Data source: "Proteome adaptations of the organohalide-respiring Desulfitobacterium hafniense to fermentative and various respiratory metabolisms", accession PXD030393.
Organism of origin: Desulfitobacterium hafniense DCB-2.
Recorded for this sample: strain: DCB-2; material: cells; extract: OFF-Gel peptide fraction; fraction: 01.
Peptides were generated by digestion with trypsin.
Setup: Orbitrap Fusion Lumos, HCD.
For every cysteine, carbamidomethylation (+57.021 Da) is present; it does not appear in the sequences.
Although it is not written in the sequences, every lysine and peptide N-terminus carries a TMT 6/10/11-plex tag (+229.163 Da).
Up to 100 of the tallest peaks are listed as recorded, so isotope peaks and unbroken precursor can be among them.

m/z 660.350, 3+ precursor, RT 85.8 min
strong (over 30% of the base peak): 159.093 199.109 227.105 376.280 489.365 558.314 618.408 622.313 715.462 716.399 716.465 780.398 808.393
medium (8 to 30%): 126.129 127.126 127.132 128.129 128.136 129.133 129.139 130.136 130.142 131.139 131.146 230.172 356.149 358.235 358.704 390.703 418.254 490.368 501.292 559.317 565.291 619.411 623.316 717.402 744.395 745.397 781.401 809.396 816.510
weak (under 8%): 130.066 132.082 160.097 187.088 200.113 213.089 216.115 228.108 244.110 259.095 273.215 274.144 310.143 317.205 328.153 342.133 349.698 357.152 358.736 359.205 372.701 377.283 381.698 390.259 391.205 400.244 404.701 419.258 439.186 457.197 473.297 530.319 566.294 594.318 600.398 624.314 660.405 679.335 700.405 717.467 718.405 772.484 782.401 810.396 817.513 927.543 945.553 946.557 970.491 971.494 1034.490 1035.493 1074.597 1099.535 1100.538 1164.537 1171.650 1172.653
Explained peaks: y1 (376.280), y2 (489.365), y3 (618.408), y4 (715.462), y4++ (358.235), y5 (816.510), y6 (945.553), y7 (1074.597), y8 (1171.650), b1 (317.205), b2 (418.254), b3 (565.291), b4 (622.313), b5 (808.393), b7 (1034.490), y3-H2O (600.398), y6-H2O (927.543), b2-H2O (400.244), b3-CH4SO (501.292), b4-CH4SO (558.314), b5-CH4SO (744.395), b7-CH4SO (970.491), b8-CH4SO (1099.535), a2 (390.259), a4 (594.318), a5 (780.398), internal TP (199.109), internal GW-CO (216.115), internal PE (227.105), internal GW (244.110), internal EE (259.095), internal ETP-H2O (310.143), internal ETP (328.153), internal PEE (356.149), internal PEET (457.197), Imm-W (159.093), whole tag (230.172), tag reporter (126.129), tag reporter (127.126), tag reporter (127.132), tag reporter (128.129), tag reporter (128.136), tag reporter (129.133), tag reporter (129.139), tag reporter (130.136), tag reporter (130.142), tag reporter (131.139), tag reporter (131.146), Imm-W isotope (160.097), internal TP isotope (200.113), internal PE isotope (228.108), internal PEE isotope (357.152), y4++ isotope (358.736), y1 isotope (377.283), b2 isotope (419.258), y2 isotope (490.368), b4-CH4SO isotope (559.317), b3 isotope (566.294), y3 isotope (619.411), b4 isotope (623.316), b4 2nd isotope (624.314), y4 isotope (716.465), y4 2nd isotope (717.467), b5-CH4SO isotope (745.397), a5 isotope (781.401), a5 2nd isotope (782.401), b5 isotope (809.396), b5 2nd isotope (810.396), y5 isotope (817.513), y6 isotope (946.557), b7-CH4SO isotope (971.494), b7 isotope (1035.493), b8-CH4SO isotope (1100.538), y8 isotope (1172.653)
Sequences that fit:
- STM[Oxidation]GWPEETPELK (very high)
Modified residues: oxidation on M3
Elemental formula: C82[13C]8H141N17[15N]2O28S
Intensity explained: 86%
Bonds covered: 12 of 12
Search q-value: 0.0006
Protein: Valine--tRNA ligase (valS, B8FVG4)
Precursor neutral mass: 1978.028 Da
Termini: one end was not made by the enzyme
Order not fixed by the main ion series: none